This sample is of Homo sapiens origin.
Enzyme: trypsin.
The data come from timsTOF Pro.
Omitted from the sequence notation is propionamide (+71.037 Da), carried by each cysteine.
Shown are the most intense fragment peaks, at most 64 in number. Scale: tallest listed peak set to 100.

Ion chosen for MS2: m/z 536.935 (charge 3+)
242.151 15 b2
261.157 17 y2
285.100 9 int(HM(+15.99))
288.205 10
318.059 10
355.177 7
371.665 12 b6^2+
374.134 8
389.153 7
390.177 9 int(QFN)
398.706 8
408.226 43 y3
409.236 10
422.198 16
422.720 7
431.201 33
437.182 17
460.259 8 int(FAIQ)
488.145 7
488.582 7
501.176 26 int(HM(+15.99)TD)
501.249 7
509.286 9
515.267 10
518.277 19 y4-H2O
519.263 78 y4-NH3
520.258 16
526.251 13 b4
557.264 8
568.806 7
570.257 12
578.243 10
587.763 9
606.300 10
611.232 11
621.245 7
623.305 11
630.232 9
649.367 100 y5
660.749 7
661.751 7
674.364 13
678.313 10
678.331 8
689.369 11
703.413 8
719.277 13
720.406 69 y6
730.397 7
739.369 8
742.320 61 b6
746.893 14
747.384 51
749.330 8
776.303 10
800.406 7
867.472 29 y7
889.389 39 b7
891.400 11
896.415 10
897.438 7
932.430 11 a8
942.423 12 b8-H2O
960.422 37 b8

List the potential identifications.
#1 LQHM(+15.99)TDFAIQFNK [98%]

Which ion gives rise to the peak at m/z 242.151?
m/z 242.151 is assigned as b2, that is, the first 2 residues (LQ), charge 1+.

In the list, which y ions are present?
y2, y3, y5, y6 and y7.